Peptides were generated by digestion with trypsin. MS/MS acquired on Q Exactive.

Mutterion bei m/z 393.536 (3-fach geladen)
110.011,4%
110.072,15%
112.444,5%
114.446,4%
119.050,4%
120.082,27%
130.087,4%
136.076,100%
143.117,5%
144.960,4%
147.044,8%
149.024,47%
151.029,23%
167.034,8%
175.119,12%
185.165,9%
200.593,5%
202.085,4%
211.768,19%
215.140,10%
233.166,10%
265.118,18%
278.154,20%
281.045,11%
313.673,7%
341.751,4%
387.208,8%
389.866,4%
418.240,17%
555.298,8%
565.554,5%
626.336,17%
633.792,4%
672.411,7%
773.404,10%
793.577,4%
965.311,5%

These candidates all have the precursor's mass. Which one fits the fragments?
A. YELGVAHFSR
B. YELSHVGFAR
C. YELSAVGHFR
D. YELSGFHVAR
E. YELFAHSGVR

(E)
Totals of matched b and y ions: 3 for A, 3 for B, 3 for C, 3 for D and 8 for E.

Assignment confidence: 99%
What each peak is:
ion	m/z
y1	175.119
y4	418.240
y5	555.298
y5(2+)	278.154
y6	626.336
y6(2+)	313.673
y7	773.404
y7(2+)	387.208
a2	265.118
immonium H	110.072
immonium F	120.082
immonium Y	136.076